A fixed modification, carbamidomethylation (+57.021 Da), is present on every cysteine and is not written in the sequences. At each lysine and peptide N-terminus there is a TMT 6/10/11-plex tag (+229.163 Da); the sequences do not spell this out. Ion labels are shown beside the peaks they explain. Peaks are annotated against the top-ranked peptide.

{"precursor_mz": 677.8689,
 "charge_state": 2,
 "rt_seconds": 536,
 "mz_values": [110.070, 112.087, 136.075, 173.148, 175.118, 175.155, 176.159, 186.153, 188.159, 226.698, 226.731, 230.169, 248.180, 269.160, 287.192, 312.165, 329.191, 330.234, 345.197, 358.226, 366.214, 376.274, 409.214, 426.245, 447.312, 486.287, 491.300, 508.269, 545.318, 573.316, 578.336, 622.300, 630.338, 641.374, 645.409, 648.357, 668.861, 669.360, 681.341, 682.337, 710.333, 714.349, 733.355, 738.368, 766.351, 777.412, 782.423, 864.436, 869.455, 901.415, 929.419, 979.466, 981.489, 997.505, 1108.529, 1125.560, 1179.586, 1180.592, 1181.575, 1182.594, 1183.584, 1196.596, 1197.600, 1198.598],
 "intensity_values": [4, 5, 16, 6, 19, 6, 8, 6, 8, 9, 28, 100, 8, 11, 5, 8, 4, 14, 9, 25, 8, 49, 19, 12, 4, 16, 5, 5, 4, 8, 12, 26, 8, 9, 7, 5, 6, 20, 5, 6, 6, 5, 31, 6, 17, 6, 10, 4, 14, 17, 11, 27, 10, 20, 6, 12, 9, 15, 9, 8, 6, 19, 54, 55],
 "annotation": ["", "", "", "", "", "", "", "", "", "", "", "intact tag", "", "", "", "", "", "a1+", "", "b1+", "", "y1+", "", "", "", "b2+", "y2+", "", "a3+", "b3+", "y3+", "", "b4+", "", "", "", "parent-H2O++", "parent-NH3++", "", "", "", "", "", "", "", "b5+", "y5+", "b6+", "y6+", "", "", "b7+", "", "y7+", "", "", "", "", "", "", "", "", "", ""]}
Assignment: QQSGFSDK
Reliability: confident
PTMs: only the fixed ones; Formula: C53[13C]8H97N13[15N]2O19; Calculated mass: 1353.7294 Da; Observed mass: 1353.723 Da; Order not fixed by the main ion series: none

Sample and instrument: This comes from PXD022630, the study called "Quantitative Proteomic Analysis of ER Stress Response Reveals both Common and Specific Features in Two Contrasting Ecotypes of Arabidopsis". Organism(s): Arabidopsis thaliana. The sample: material: whole seedlings. The proteins had been digested by trypsin. How were the spectra acquired? On Q Exactive, using HCD.